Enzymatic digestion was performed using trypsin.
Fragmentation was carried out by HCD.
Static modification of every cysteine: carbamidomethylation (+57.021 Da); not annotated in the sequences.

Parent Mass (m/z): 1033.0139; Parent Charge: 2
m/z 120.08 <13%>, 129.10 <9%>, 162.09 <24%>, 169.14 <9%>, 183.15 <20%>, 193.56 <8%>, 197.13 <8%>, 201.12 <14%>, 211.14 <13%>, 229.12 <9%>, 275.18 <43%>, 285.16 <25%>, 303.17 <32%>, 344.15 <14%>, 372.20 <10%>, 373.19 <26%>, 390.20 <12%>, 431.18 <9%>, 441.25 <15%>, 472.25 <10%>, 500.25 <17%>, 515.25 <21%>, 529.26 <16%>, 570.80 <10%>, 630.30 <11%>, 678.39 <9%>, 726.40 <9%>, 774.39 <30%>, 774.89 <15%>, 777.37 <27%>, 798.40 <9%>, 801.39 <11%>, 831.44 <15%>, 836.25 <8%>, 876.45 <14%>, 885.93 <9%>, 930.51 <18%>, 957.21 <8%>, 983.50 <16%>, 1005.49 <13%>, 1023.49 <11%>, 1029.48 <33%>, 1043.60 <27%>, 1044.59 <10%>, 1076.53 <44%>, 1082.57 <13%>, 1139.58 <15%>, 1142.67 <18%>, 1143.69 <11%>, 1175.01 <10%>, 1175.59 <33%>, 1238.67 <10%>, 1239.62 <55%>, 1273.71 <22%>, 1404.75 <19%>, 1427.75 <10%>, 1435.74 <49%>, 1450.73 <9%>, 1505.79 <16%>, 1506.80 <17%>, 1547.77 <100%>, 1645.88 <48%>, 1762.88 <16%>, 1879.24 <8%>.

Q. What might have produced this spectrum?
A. (ac)-FLSQPFQVAEVFTGHMGK
Confidence: near certain

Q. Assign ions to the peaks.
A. 529.26 is y5, 630.30 is y6 +T, 777.37 is y7 +F, 876.45 is y8 +V, 1005.49 is y9 +E, 1076.53 is y10 +A, 1175.59 is y11 +V, 1450.73 is y13 +FQ, 1547.77 is y14 +P, 774.39 is y14++, 1762.88 is y16 +SQ, 303.17 is b2 +(ac)-FL, 390.20 is b3 +S, 1435.74 is b12, 129.10 is y1-H2O, 285.16 is b2-H2O, 372.20 is b3-H2O, 500.25 is b4-H2O, 162.09 is a1, 275.18 is a2, 201.12 is int(LS), 229.12 is int(EV), 373.19 is int(QPF), 120.08 is imm(F)

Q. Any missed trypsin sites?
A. No.